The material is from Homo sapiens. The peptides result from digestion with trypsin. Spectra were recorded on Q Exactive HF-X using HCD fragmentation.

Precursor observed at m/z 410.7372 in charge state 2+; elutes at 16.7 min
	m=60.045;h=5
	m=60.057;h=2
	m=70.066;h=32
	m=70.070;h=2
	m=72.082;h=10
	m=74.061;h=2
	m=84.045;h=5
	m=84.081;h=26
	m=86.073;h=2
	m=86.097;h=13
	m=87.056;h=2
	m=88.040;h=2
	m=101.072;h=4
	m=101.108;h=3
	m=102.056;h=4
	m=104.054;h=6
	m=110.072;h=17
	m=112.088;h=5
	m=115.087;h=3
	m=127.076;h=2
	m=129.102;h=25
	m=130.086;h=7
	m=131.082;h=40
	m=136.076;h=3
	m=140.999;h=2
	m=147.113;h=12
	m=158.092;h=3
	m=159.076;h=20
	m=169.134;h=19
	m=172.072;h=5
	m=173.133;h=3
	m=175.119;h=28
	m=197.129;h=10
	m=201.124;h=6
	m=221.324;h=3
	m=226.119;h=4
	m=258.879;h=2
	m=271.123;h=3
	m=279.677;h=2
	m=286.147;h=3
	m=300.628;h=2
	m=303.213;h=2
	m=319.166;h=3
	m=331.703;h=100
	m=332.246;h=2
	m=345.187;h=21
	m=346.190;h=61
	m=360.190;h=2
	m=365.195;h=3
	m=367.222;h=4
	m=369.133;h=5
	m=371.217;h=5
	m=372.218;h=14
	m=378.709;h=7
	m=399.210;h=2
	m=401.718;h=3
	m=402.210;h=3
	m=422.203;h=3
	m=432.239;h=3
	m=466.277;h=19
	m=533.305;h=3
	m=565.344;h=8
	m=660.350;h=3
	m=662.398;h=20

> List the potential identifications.
- SAPVYKR | 0.99

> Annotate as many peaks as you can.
{"y1": 175.119, "y2": 303.213, "y3": 466.277, "y4": 565.344, "y5": 662.398, "y5++": 331.703, "y6++": 367.222, "b2": 159.076, "y1-NH3": 158.092, "a1": 60.045, "a2": 131.082, "internal PV-CO": 169.134, "internal PV": 197.129, "internal PVY": 360.190, "imm P": 70.066, "imm V": 72.082, "imm K-NH3": 84.081, "imm K": 101.108, "imm R-NH3": 112.088, "imm Y": 136.076}